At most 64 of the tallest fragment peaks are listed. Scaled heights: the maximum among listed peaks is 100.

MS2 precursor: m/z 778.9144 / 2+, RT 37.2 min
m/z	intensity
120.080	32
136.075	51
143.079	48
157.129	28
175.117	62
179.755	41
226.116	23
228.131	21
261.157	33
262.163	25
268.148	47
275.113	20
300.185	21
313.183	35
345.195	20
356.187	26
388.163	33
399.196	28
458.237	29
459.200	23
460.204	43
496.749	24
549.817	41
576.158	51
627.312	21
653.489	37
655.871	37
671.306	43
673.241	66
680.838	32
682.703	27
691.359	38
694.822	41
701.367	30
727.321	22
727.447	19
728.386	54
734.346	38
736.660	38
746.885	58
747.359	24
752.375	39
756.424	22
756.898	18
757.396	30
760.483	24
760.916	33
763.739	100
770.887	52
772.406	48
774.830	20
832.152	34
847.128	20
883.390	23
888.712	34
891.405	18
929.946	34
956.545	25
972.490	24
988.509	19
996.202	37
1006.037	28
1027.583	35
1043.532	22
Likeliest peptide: (+43.01)-LC(+57.02)AAAASILGKPADR
Posterior probability: 0.35
Other possibilities: -
Peak annotations:
175.117 → y1
388.163 → b3
458.237 → y4
459.200 → b4
549.817 → y11^2
756.424 → y7
956.545 → y9
1027.583 → y10

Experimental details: Taxon: Homo sapiens. Experimental condition: strain: HepaRG; material: differentiated HepaRG cells. Digestion: trypsin. The instrument was 6550 iFunnel Q-TOF LC/MS.